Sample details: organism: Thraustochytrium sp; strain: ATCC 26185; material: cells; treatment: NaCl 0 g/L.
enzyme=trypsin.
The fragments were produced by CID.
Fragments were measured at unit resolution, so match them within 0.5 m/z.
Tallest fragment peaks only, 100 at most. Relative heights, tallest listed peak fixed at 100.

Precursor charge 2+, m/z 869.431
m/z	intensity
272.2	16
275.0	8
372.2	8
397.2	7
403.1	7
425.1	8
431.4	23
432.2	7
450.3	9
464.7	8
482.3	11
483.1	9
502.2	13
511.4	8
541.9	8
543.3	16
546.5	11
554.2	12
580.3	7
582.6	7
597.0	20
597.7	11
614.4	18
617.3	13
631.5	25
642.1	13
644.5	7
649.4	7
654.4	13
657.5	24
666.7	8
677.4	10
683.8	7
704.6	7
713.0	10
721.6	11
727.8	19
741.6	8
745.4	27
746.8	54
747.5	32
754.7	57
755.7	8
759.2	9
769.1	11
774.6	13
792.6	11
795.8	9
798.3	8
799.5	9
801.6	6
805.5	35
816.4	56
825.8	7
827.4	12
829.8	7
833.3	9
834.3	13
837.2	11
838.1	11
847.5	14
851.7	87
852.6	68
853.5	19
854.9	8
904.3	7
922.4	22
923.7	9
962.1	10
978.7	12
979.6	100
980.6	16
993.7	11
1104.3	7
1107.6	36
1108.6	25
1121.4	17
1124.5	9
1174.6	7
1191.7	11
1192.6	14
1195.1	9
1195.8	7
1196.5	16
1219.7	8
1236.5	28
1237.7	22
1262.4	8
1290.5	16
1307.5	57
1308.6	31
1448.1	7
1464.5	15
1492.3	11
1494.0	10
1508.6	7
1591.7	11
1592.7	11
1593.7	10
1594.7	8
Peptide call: MVAEAEKYAQADNAVK
Match confidence: confident
Backbone bonds with an ion: 11 of 15
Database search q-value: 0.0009
Neutral mass: 1736.847 Da
Order not shown by the fragments: M1-V2, A3-A5, N13-A14
Peak labels: y(9) 979.6; y(14) 2+ 754.7; b(12) or y(12) 1307.5; y(8) 816.4; b(14) 2+ 746.8; y(10) 1107.6; y(11) 1236.5; y(7) 745.4; y(10) iso1 1108.6; b(6) 631.5; y(4) 431.4; b(8) 922.4; b(10) 1121.4; y(9) iso1 980.6; b(12)-NH3 or y(12)-NH3 1290.5; b(11) 1192.6; y(6) 617.3; b(5) 502.2; y(12) 2+ or b(12) 2+ 654.4; y(10) 2+ 554.2; y(5) 546.5; b(15) 1591.7; b(15) iso1 1592.7; b(7) 759.2; y(8)-NH3 799.5; b(7)-H2O 741.6; y(8)-H2O 798.3; b(11)-H2O 1174.6; b(8)-H2O 904.3; b(10)-NH3 1104.3; a(4) 403.1